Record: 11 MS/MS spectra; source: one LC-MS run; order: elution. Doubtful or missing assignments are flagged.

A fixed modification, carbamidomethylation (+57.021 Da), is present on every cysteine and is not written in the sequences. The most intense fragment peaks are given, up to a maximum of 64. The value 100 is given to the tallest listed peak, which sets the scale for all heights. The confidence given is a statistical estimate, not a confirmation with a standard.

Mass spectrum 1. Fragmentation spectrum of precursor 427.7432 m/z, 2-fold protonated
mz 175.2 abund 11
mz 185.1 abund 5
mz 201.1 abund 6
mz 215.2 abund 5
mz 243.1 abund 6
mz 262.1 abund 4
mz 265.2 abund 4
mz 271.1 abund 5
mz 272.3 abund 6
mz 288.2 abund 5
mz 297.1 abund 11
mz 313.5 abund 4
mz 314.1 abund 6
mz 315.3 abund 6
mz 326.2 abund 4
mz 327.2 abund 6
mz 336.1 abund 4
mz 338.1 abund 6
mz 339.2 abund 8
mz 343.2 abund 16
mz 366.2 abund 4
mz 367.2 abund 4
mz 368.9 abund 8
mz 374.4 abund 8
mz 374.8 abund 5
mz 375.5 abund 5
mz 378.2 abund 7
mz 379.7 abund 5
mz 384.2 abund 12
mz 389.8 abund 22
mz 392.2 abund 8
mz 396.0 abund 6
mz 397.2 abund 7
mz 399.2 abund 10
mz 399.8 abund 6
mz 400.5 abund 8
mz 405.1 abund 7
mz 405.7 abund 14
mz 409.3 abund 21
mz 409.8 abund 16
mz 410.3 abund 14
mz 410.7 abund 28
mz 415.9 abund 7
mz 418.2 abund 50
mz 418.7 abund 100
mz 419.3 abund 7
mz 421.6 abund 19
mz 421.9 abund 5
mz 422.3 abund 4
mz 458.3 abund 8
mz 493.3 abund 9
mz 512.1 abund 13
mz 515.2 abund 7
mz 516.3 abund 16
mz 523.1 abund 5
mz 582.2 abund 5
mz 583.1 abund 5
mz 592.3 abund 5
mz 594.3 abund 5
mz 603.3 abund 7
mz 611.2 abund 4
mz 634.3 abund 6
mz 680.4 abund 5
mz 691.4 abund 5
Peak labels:
- y(1), 175.2
- b(2), 201.1
- y(2), 262.1
- b(3), 272.3
- b(4), 343.2
- y(7)²⁺, 384.2
- y(3), 399.2
- precursor-H2O²⁺, 418.7
- y(4), 512.1
- b(7), 680.4
Leading candidate: SLAALHSR
Confidence: 0.80

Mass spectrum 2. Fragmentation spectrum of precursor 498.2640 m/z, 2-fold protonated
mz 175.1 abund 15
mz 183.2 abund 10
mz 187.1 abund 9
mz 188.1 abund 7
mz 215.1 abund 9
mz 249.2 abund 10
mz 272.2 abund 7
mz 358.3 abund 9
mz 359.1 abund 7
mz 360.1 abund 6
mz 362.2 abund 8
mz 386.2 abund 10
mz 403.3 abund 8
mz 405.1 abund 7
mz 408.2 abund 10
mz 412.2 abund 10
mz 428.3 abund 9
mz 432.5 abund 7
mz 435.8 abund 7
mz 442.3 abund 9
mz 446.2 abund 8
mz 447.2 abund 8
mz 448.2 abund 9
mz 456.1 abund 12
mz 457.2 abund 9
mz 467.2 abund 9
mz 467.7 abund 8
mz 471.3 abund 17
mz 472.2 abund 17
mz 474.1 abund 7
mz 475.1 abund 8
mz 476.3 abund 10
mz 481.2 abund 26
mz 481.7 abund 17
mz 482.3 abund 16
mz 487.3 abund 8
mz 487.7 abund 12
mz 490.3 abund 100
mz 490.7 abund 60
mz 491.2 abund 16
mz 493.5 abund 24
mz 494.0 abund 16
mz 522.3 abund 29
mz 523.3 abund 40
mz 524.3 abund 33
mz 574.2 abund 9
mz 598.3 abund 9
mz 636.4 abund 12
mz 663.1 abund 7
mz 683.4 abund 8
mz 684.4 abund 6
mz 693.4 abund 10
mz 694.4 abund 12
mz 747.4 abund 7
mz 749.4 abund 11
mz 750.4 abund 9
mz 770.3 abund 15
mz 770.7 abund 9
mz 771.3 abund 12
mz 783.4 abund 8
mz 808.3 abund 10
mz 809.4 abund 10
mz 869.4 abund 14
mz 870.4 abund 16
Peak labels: none made
Leading candidate: unknown

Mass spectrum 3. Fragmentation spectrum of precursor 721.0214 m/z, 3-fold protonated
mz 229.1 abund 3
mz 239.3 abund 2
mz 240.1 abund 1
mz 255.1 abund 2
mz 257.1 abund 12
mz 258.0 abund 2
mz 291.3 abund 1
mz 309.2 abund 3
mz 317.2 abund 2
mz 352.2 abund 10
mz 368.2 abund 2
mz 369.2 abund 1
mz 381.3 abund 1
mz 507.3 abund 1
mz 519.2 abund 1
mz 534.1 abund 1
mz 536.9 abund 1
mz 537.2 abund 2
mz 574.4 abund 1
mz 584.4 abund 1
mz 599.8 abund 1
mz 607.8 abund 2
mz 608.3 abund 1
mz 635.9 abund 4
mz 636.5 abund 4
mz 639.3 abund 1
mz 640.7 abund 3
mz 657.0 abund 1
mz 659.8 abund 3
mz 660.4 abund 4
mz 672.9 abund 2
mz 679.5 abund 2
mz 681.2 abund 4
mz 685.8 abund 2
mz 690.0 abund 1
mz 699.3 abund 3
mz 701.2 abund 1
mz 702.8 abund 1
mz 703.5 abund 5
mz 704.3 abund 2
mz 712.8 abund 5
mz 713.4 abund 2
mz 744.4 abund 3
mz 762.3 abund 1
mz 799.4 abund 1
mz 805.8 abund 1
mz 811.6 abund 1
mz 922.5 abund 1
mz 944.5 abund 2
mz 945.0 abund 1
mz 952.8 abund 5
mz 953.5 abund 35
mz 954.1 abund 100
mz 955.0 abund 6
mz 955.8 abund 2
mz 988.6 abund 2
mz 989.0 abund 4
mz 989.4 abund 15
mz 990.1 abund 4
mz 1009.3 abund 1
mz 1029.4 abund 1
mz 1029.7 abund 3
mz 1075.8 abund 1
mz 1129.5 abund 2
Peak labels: none made
Leading candidate: not identified

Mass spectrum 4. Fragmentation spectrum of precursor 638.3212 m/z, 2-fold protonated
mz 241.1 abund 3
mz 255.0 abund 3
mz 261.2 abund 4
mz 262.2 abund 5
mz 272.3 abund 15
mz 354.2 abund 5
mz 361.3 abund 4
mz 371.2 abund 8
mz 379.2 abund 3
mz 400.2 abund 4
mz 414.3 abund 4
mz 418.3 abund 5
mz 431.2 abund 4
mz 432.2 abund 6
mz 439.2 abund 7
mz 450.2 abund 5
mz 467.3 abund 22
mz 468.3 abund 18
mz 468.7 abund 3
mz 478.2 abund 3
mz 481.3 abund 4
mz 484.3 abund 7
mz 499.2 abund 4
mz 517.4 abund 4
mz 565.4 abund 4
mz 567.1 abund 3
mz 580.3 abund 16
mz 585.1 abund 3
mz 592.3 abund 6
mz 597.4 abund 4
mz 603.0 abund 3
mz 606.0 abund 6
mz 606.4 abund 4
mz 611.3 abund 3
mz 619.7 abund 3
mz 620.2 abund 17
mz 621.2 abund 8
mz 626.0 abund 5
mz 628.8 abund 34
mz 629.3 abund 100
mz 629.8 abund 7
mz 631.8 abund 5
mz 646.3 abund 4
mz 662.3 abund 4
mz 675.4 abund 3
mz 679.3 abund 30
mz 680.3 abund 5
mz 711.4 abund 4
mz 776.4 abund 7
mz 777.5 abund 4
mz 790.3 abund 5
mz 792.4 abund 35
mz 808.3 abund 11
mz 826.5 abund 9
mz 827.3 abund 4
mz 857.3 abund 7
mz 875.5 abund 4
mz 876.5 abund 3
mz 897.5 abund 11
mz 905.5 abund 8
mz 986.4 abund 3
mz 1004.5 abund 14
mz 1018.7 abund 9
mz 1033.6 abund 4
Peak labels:
- b(2)-NH3, 241.1
- y(2), 262.2
- b(3)-NH3, 354.2
- b(3), 371.2
- b(4)-NH3, 467.3
- y(4), 478.2
- b(4), 484.3
- b(5)-NH3, 580.3
- y(5), 592.3
- b(5), 597.4
- precursor-H2O²⁺, 629.3
- y(6)-NH3, 662.3
- y(6), 679.3
- y(6) 13C, 680.3
- y(7), 792.4
- y(8), 905.5
- y(9), 1018.7
Leading candidate: QELIISNSEDK
Confidence: 0.98
Molecular formula: C53H90N14O22; Error: -5.9 ppm; Protein: Coatomer subunit alpha (AB1Y20_023311, A0AB34JGL1); Species: Prymnesium parvum

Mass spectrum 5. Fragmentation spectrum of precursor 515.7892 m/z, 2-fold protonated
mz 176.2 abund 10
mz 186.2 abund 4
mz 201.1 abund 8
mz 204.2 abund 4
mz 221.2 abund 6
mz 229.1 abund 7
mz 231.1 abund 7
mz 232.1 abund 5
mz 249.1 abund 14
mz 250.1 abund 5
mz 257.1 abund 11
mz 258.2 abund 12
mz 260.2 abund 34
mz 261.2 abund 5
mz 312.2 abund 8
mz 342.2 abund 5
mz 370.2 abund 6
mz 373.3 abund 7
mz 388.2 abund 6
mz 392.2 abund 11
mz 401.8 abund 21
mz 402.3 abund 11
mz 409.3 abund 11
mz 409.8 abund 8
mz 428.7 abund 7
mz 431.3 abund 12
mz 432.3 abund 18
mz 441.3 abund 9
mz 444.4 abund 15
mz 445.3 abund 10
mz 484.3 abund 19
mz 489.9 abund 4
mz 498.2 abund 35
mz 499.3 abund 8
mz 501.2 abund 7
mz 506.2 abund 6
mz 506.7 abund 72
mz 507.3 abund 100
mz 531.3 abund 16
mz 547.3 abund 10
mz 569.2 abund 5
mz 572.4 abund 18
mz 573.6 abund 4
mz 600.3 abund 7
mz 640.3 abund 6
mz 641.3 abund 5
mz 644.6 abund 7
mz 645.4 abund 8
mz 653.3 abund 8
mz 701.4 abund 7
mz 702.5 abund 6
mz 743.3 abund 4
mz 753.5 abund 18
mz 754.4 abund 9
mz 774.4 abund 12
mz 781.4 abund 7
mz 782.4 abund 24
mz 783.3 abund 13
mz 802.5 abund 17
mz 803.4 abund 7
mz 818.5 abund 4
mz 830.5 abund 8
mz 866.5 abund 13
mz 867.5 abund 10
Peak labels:
- a(2), 201.1
- b(2), 229.1
- y(2), 260.2
- b(3)-H2O, 312.2
- y(3), 373.3
- y(7)²⁺, 401.8
- a(4), 431.3
- b(4)-H2O, 441.3
- y(4), 444.4
- precursor-H2O²⁺, 506.7
- b(5)-H2O, 569.2
- y(5), 572.4
- y(5) 13C, 573.6
- b(6)-H2O, 640.3
- y(6), 701.4
- b(7)-H2O, 753.5
- y(7), 802.5
- y(7) 13C, 803.4
- b(8)-H2O, 866.5
Leading candidate: EVTEQAILK
Confidence: 0.98
Molecular formula: C45H79N11O16; Error: -6.6 ppm; Protein: Helicase ATP-binding domain-containing protein (AB1Y20_018555, A0AB34JNK0); Species: Prymnesium parvum

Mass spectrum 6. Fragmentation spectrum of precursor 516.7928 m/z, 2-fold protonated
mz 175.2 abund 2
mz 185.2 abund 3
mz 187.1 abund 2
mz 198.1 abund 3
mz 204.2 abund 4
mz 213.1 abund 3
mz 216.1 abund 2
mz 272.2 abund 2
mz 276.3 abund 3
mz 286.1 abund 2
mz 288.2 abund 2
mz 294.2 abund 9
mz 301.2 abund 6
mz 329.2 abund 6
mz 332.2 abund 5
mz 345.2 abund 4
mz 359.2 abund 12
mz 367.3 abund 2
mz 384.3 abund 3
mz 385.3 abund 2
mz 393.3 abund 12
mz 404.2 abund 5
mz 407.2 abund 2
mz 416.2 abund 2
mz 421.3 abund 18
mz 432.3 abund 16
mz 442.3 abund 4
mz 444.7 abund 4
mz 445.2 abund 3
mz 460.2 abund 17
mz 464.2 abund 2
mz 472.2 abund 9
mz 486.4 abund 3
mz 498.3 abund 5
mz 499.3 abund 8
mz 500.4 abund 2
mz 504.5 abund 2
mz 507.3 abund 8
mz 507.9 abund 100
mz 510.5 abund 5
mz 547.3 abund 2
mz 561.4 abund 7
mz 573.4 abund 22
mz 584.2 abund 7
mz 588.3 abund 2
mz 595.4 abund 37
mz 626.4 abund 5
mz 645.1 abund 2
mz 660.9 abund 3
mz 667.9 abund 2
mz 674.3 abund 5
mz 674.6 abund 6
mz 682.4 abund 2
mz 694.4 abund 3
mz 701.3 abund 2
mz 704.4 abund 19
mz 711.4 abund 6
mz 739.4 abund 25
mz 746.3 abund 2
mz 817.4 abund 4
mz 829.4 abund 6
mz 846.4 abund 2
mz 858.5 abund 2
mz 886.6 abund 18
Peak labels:
- y(2), 294.2
- b(3), 359.2
- b(4), 472.2
- precursor-H2O²⁺, 507.9
- y(5), 561.4
- b(6), 626.4
- y(6), 674.6
- a(7), 711.4
- b(7), 739.4
- b(8), 886.6
Leading candidate: RSDIPGLFK
Confidence: 0.90
Molecular formula: C47H77N13O13; Error: -5.2 ppm; Protein: Centrosomal protein of 162 kDa (AB1Y20_020749, A0AB34JYA7); Species: Prymnesium parvum

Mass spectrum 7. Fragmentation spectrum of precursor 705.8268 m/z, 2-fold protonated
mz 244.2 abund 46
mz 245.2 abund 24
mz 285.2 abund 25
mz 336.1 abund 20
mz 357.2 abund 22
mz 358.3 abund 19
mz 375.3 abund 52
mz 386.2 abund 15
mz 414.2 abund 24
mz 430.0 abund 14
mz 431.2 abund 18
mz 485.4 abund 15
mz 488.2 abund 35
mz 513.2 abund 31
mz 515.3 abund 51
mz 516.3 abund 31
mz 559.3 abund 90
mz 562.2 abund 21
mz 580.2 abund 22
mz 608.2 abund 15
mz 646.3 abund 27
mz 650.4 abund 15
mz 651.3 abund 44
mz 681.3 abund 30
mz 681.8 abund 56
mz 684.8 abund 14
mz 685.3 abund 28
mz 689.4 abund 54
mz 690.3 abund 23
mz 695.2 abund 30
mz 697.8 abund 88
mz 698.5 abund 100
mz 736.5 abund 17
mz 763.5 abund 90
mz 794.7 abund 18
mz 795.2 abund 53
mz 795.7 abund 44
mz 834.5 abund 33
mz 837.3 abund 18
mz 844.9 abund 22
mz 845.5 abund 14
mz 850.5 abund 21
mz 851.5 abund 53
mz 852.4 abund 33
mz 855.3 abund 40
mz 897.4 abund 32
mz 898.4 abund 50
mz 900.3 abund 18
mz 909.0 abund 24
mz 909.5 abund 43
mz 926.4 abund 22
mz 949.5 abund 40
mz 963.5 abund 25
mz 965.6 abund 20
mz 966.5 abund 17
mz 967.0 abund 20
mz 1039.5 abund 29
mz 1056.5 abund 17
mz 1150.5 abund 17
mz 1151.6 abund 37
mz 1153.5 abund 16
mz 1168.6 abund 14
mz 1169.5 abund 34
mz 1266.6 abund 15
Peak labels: none made
Leading candidate: none found

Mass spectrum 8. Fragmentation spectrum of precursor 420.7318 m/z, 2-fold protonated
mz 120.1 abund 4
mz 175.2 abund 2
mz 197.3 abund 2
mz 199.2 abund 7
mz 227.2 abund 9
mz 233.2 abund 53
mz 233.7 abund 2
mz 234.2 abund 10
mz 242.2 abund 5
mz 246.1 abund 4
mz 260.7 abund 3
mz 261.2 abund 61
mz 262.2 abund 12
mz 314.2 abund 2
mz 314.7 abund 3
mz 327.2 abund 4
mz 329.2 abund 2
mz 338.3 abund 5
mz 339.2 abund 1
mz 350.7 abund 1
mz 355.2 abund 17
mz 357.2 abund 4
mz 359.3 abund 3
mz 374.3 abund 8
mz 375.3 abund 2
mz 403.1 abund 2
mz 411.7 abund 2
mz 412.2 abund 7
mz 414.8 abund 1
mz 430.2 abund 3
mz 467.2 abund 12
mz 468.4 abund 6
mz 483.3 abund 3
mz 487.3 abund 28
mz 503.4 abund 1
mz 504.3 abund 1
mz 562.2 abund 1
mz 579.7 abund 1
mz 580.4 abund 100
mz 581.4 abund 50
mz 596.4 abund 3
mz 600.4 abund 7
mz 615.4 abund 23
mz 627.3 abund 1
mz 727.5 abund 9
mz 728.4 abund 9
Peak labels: none made
Leading candidate: unidentified

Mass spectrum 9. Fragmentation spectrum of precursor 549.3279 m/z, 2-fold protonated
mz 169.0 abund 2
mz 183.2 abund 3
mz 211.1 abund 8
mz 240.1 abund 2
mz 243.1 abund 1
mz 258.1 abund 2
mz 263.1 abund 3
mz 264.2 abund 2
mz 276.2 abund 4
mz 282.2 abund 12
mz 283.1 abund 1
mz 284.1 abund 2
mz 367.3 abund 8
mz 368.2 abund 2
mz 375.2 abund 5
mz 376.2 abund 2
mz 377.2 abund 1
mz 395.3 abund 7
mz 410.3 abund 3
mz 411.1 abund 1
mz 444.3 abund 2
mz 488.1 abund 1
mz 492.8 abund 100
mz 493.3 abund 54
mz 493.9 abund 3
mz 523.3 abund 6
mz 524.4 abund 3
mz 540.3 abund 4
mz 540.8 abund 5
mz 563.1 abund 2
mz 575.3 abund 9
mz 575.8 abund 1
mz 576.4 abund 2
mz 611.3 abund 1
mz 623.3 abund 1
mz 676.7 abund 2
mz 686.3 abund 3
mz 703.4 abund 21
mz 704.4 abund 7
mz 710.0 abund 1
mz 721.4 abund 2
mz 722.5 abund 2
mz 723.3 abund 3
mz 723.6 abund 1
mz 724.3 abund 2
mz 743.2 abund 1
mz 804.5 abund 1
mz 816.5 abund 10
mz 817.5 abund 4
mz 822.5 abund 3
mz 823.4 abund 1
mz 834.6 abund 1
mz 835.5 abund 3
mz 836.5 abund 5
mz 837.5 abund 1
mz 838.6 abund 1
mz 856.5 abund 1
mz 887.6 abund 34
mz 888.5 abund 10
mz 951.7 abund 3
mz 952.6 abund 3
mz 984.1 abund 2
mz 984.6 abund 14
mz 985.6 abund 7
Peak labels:
- b(3), 282.2
- y(3), 375.2
- y(3) 13C, 376.2
- b(4), 410.3
- precursor-H2O²⁺, 540.3
- y(7), 816.5
- y(7) 13C, 817.5
- b(9), 951.7
Leading candidate: [-17.0265]-QLGKVTLDLK
Confidence: 0.50

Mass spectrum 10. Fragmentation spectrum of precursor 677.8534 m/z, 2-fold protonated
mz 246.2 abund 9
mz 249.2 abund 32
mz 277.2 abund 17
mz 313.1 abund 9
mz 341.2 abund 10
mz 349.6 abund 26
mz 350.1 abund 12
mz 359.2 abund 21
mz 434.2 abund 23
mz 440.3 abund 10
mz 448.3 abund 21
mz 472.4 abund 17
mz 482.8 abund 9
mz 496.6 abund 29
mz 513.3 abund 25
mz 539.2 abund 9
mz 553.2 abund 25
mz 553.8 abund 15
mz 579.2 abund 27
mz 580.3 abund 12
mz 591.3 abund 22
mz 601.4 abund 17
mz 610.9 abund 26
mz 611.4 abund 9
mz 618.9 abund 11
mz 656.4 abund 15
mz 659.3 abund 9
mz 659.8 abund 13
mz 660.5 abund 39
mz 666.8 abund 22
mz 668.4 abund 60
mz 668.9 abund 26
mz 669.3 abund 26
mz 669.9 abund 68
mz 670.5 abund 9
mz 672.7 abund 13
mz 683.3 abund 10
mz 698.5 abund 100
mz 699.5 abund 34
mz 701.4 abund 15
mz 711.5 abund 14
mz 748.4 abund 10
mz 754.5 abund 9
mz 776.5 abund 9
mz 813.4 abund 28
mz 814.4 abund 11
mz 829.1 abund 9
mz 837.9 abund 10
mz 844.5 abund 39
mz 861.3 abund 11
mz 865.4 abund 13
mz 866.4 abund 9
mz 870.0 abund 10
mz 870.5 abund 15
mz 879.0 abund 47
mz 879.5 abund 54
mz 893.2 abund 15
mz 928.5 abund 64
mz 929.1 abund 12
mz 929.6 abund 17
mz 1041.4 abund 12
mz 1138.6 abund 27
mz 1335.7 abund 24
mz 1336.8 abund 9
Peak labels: none made
Leading candidate: unknown

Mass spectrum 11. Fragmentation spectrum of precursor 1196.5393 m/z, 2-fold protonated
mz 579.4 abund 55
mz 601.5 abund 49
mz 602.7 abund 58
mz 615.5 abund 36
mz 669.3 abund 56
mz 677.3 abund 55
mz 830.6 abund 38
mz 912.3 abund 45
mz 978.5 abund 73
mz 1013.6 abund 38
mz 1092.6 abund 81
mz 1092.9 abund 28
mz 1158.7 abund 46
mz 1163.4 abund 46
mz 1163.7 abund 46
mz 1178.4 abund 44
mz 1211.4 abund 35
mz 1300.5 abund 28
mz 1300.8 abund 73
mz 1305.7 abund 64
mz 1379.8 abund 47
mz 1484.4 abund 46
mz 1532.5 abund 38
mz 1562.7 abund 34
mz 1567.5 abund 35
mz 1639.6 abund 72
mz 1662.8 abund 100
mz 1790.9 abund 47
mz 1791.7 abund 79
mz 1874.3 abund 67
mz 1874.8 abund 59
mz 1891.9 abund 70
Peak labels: none made
Leading candidate: no reliable match

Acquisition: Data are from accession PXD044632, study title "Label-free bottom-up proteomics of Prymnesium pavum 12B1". The biological material was derived from Prymnesium parvum. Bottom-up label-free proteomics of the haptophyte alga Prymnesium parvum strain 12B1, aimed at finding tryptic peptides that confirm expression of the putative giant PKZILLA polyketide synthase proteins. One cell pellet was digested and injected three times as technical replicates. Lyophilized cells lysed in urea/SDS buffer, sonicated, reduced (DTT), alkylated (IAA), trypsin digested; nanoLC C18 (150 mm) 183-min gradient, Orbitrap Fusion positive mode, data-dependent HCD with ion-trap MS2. Sample conditions: strain: 12B1; material: lyophilized cell pellet; extract: tryptic peptides (urea/SDS lysate). The protease used was trypsin. Instrument: Orbitrap Fusion, CID. Fragment m/z values are accurate only to about 0.5.